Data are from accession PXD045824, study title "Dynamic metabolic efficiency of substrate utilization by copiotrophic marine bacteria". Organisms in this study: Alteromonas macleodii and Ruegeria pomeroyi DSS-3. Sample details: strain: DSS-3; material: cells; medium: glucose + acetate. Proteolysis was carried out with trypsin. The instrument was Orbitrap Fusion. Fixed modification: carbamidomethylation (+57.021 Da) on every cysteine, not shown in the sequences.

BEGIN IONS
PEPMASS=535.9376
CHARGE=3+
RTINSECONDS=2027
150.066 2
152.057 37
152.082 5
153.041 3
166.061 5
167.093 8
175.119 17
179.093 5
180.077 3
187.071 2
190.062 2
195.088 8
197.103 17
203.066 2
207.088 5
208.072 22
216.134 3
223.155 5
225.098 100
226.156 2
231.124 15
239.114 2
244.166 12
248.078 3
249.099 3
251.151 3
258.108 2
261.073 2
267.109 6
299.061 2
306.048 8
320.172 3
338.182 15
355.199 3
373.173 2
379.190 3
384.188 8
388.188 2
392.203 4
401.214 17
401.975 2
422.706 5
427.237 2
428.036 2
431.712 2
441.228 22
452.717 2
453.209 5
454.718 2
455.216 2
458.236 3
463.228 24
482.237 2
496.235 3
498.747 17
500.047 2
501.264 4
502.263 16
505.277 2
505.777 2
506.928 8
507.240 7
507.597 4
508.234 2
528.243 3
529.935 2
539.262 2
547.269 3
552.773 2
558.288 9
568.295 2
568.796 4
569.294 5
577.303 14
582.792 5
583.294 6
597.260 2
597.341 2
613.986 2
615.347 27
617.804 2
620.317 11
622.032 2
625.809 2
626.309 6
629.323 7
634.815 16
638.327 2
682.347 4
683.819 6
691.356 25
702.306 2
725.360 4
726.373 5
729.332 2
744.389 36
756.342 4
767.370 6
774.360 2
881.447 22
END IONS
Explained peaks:
* 175.119 = y1 +R
* 401.214 = y3 +PE
* 502.263 = y4 +T
* 615.347 = y5 +L
* 744.389 = y6 +E
* 881.447 = y7 +H
* 441.228 = y7^2
* 505.277 = y8^2 +K
* 577.303 = y10^2 +GS
* 634.815 = y11^2 +D
* 691.356 = y12^2 +I
* 506.928 = y13^3 +H
* 225.098 = b2 +SH
* 338.182 = b3 +I
* 453.209 = b4 +D
* 597.260 = b6 +GS
* 725.360 = b7 +K
* 431.712 = b8^2 +H
* 496.235 = b9^2 +E
* 552.773 = b10^2 +L
* 384.188 = y3-17
* 597.341 = y5-18
* 726.373 = y6-18
* 568.295 = y10-18^2
* 625.809 = y11-18^2
* 626.309 = y11-17^2
* 682.347 = y12-18^2
* 207.088 = b2-18
* 320.172 = b3-18
* 422.706 = b8-18^2
* 197.103 = a2
* 529.935 = precursor-18^3
* 216.134 = internal SK
* 223.155 = internal HI-28
* 239.114 = internal HE-28
* 249.099 = internal HE-18
* 251.151 = internal HI
* 267.109 = internal HE
* 373.173 = internal IDGS
* 482.237 = internal SKHE
* 505.777 = y8^2 isotope
Suggested sequence: SHIDGSKHELTPER (very high, 99%)
Monoisotopic mass: 1604.7907 Da; Precursor error: +0.2 ppm; Bonds covered: 11 of 13; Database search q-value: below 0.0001; Taxon: Ruegeria pomeroyi; Precursor neutral mass: 1604.791 Da; Residues the ladder does not order: G5-S6, P12-E13